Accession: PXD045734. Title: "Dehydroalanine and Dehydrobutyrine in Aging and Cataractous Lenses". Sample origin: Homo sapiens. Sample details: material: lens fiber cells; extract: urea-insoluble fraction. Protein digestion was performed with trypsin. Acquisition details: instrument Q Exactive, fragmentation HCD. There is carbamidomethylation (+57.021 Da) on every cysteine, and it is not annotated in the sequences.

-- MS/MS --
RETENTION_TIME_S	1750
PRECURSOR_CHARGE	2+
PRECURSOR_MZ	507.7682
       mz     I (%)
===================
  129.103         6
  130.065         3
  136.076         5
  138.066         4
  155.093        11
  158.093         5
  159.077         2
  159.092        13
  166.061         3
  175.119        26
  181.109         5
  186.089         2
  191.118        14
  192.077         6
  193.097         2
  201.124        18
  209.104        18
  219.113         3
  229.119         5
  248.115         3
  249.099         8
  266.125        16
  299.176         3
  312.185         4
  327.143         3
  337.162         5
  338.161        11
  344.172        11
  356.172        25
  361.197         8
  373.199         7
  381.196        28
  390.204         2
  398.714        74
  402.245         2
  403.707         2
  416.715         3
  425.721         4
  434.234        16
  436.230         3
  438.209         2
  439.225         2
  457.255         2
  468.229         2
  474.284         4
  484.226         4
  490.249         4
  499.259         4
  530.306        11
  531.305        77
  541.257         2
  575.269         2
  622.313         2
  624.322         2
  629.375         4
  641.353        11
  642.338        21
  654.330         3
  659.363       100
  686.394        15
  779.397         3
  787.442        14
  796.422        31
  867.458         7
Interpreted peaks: y1 +R at 175.119; y2 +W at 361.197; y3 +L at 474.284; y4 +G at 531.305; y5 +Q at 659.363; y6 +H at 796.422; y6²⁺ at 398.714; y7 +A at 867.458; y7²⁺ at 434.234; b2 +FA at 219.113; b3 +H at 356.172; b4 +Q at 484.226; b5 +G at 541.257; b6 +L at 654.330; y1-NH3 at 158.093; y2-NH3 at 344.172; y3-NH3 at 457.255; y5-NH3 at 642.338; y6-NH3 at 779.397; y6-NH3²⁺ at 390.204; y7-NH3²⁺ at 425.721; b3-H2O at 338.161; a2 at 191.118; precursor-NH3²⁺ at 499.259; int AH-CO at 181.109; int QG at 186.089; int AH at 209.104; int HQ at 266.125; int AHQ at 337.162; int HQGL at 436.230; imm(W) at 159.092
Rank 1: FAHQGLWR
Match confidence: confident, 99%
Runners-up: none found
Modifications: none
Intensity explained: 72%
Bonds covered: 7 of 7
From protein: Lens fiber membrane intrinsic protein (LIM2, P55344)
Observed mass: 1013.522 Da